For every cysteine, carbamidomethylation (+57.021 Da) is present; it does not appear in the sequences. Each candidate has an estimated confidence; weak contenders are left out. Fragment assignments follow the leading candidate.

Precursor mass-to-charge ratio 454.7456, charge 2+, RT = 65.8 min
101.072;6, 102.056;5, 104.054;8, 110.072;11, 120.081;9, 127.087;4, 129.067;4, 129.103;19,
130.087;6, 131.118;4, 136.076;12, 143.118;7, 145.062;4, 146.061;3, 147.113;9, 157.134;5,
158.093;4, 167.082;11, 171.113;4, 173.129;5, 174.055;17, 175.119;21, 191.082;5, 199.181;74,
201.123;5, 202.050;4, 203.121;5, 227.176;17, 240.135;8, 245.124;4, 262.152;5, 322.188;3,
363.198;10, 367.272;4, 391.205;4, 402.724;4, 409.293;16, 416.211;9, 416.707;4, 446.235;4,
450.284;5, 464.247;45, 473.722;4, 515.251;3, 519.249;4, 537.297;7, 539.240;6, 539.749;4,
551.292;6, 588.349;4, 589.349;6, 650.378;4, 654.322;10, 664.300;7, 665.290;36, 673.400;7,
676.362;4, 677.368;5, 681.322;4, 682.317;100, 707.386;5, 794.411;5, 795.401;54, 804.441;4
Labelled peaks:
175.119 → y1+
262.152 → y2+
363.198 → y3+
464.247 → y4+
682.317 → y5+
795.401 → y6+
227.176 → b2+
158.093 → y1-NH3+
245.124 → y2-NH3+
664.300 → y5-H2O+
665.290 → y5-NH3+
199.181 → a2+
446.235 → prec-NH3++
Best hit: LLW[+31.9898]TTSR 0.90
Elemental formula: C40H65N11O13; Backbone bonds with an ion: 6 of 6; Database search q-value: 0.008

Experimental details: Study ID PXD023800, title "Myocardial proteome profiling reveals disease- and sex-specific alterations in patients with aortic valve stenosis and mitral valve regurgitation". organism=Homo sapiens. SDS lysis, bead homogenisation, SP3 clean-up, trypsin/LysC digestion, StageTips; pooled peptide reference; nanoLC C18 200-min gradient; Q Exactive HF-X Top20 DDA (reference) or Orbitrap Fusion (individual samples); label-free. Sample conditions: run type: pooled QC; method: Q Exactive HF-X, label-free data-dependent acquisition, unfractionated. Proteins were cut into peptides with trypsin. Which fragmentation method? HCD.